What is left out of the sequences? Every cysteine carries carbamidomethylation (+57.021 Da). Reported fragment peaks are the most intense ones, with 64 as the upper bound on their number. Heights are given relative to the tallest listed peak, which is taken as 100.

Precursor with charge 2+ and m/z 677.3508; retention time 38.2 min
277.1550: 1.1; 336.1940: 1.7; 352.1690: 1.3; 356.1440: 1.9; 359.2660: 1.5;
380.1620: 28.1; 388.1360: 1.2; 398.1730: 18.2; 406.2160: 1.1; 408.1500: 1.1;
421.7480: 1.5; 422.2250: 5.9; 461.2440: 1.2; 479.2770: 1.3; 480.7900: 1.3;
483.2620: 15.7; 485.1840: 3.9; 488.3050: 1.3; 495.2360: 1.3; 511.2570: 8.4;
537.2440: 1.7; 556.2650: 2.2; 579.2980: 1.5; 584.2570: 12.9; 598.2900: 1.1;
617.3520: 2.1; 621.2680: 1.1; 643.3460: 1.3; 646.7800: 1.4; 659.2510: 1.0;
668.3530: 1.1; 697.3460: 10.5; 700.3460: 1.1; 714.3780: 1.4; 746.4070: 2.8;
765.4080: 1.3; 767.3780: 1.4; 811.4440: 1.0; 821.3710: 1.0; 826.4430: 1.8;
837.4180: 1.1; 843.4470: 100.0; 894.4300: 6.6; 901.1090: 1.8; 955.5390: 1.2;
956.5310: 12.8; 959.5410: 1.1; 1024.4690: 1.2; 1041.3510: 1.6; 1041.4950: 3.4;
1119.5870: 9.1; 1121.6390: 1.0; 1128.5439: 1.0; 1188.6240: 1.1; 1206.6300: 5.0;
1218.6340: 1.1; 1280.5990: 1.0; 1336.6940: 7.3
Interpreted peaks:
359.2660: y3
488.3050: y4
617.3520: y5
843.4470: y7
422.2250: y7^2+
956.5310: y8
1119.5870: y9
1206.6300: y10
398.1730: b3
511.2570: b4
1188.6240: y10-H2O
380.1620: b3-H2O
483.2620: a4
668.3530: precursor-H2O^2+
277.1550: internal YI
356.1440: internal PEE
388.1360: internal EEE
461.2440: internal SYIP
584.2570: internal PEEEV
697.3460: internal PEEEVI
Matches: {"FSYIPEEEVIK": "99%"}
Modified residues: none
Calculated mass: 1352.6864 Da
Share of listed intensity explained: 78%
Backbone bonds with an ion: 7 of 10
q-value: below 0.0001
Neutral mass: 1352.687 Da
Residues the ladder does not order: P5-E6, V9-K11

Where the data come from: In terms of species, the sample is from Flavobacterium johnsoniae. Outer membrane fractions of Flavobacterium johnsoniae wild type and lolA1 or lolB1 deletion strains grown in rich CYE medium were compared by label-free proteomics. The aim was to see which outer membrane proteins and lipoproteins, especially gliding and Type IX secretion components, depend on LolA1 and LolB1. The proteins were cleaved with trypsin. Acquired on timsTOF Pro.